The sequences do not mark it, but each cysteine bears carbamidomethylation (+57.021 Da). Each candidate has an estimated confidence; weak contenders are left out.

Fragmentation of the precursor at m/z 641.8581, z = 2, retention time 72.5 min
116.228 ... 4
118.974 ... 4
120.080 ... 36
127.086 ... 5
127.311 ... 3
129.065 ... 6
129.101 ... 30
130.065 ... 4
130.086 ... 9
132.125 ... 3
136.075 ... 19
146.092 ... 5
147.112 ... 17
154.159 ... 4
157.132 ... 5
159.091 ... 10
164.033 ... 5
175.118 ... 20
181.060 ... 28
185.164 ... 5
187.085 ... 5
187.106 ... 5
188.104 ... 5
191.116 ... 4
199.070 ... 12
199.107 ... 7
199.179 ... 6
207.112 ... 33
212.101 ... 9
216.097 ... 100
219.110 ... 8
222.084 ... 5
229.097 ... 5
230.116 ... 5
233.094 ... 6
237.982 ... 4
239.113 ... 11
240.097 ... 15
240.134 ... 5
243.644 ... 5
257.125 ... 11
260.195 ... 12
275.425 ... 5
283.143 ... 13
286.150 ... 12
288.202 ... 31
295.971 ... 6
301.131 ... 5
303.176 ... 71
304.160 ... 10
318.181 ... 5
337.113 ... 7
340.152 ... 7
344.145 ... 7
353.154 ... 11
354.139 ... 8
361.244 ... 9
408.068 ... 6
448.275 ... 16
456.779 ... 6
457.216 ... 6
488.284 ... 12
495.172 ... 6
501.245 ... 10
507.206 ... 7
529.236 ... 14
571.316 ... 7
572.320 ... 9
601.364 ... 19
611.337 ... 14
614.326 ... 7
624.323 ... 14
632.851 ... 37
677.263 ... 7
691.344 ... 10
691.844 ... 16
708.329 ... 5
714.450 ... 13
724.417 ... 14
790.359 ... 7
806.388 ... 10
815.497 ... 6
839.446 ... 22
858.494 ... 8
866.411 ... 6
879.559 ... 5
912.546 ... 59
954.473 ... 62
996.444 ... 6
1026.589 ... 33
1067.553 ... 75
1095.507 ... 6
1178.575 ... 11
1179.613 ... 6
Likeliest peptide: QQNPTLLAELR (99%)
PTMs: none
Monoisotopic mass: 1281.7041 Da
Mass error: -1.9 ppm
Bond coverage: 8 of 10
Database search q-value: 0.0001
Precursor neutral mass: 1281.702 Da
Termini: one end was not made by the enzyme
Order not shown by the fragments: A8-E9
Fragment annotation: [(175.118, "y(1)"), (239.113, "b(2)-H2O"), (240.097, "b(2)-NH3"), (257.125, "b(2)"), (288.202, "y(2)"), (353.154, "b(3)-H2O"), (354.139, "b(3)-NH3"), (456.779, "y(8)++"), (488.284, "y(4)"), (601.364, "y(5)"), (632.851, "precursor-H2O++"), (714.450, "y(6)"), (815.497, "y(7)"), (912.546, "y(8)"), (1026.589, "y(9)")]

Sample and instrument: The origin of the sample is Homo sapiens. Recorded for this sample: material: retinal pigment epithelium, organelle-enriched fraction; clinical group: early AMD (Minnesota Grading System stage 2). Proteolysis was carried out with trypsin. The instrument was Orbitrap Fusion Lumos.